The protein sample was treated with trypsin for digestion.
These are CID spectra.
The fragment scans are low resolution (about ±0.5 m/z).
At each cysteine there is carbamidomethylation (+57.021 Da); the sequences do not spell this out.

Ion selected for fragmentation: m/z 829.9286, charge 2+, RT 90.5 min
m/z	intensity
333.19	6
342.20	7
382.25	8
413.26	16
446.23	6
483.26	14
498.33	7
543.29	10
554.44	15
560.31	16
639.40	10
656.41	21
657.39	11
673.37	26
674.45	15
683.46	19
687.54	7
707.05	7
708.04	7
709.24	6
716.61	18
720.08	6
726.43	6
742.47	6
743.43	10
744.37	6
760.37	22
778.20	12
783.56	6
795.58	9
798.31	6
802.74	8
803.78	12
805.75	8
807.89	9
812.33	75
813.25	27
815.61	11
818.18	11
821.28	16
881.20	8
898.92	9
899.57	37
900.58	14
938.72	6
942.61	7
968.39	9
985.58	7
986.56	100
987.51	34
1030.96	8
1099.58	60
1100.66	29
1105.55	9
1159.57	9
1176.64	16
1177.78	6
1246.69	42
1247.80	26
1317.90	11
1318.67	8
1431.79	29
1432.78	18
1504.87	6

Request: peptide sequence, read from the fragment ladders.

The neutral mass is 1657.843 Da for the 2+ precursor at m/z 829.9286.

With water plus a proton (19.018) as the starting point, the y ladder from the C-terminus reads:
y? 382.25: +363.23 = residues not identified by this step
y? 483.26: +101.01 = T
y? 554.44: +71.18 = A
y? 683.46: +129.02 = E
y? 812.33: +128.87 = E
y? 899.57: +87.24 = S
y? 986.56: +86.99 = S
y? 1099.58: +113.02 = L/I
y? 1246.69: +147.11 = F
y? 1431.79: +185.10 = a gap consistent with A + N, or G + K/Q
From: last y ion; to: whole peptide (MH+); difference: 227.06 = a gap consistent with A + R, or K/Q + V, or L/I + N

b series, N-terminal end first, starting from the mass of a proton (1.007):
b? 342.20: +341.19 = residues not identified by this step
b? 413.26: +71.06 = A
b? 560.31: +147.05 = F
b? 673.37: +113.06 = L/I
b? 760.37: +87.00 = S
b? 1105.55: +345.18 = residues not identified by this step
b? 1176.64: +71.09 = A
b? 1504.87: +328.23 = residues not identified by this step
Difference between MH+ less water and the last b ion: 135.97 = residues not identified by this step

Across the two ladders, b 342.20 to the complement of y 1431.79: 114.13 = N
Across the two ladders, b 1504.87 to the complement of y 382.25: 227.26 = a gap consistent with A + R, or K/Q + V, or L/I + N

Result: {227.06}NAFLSSEEAT{227.26}{135.97}, incomplete where a mass is shown. L = Leu or Ile.

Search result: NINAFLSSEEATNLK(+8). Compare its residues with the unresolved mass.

NI weighs 227.127, for the gap of 227.06.
NL weighs 227.127, for the gap of 227.26.
K(+8) weighs 136.109, for the gap of 135.97.
The whole peptide comes to 1657.840 Da, against 1657.843 measured.

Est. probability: 0.99
Fragment annotation:
342.20,b3
382.25,y3
413.26,b4
483.26,y4
543.29,b5-NH3
554.44,y5
560.31,b5
656.41,b6-NH3
657.39,b6-NH3 M+1
673.37,b6
674.45,b6 M+1
683.46,y6
716.61,y13^2
742.47,b7-H2O
743.43,b7-NH3
744.37,b7-NH3 M+1
760.37,b7
812.33,y7
813.25,y7 M+1
821.28,p-H2O^2
899.57,y8
900.58,y8 M+1
986.56,y9
987.51,y9 M+1
1099.58,y10
1100.66,y10 M+1
1105.55,b10
1159.57,b11-NH3
1176.64,b11
1177.78,b11 M+1
1246.69,y11
1247.80,y11 M+1
1431.79,y13
1432.78,y13 M+1
1504.87,b14